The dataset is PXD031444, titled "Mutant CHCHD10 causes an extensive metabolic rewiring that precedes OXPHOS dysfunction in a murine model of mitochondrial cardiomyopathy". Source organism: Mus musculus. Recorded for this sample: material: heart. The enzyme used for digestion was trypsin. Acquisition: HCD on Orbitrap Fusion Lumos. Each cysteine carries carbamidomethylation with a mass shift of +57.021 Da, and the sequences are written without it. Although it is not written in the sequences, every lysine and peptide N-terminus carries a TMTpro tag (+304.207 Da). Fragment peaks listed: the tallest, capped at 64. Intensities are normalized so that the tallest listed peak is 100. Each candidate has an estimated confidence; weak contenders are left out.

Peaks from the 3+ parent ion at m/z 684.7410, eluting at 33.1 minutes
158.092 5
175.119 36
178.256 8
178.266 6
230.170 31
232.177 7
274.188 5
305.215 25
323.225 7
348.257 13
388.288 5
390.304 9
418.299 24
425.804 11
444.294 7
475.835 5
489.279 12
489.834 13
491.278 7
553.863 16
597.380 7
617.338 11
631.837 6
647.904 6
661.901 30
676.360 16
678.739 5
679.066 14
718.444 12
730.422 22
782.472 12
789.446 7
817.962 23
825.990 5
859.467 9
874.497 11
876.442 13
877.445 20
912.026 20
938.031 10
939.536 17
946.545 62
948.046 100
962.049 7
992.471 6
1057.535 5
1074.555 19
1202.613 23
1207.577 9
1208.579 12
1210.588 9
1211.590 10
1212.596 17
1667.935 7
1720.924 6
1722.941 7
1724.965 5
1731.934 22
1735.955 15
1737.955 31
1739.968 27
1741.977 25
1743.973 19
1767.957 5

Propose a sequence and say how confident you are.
{"LKQQSELQSQVR": "high"}

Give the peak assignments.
{"y(1)-NH3": 158.092, "y(1)": 175.119, "y(2)": 274.188, "tag ion": 305.215, "a(1)": 390.304, "b(1)": 418.299, "b(2) 2+": 425.804, "y(4)": 489.279, "b(3) 2+": 489.834, "b(4) 2+": 553.863, "b(5) 2+": 597.380, "y(5)": 617.338, "b(6) 2+": 661.901, "precursor-H2O 3+": 678.739, "precursor-NH3 3+": 679.066, "b(7) 2+": 718.444, "y(6)": 730.422, "b(8) 2+": 782.472, "y(11) 2+": 817.962, "b(9) 2+": 825.990, "y(7)": 859.467, "y(9)-NH3": 1057.535, "y(9)": 1074.555, "y(10)": 1202.613}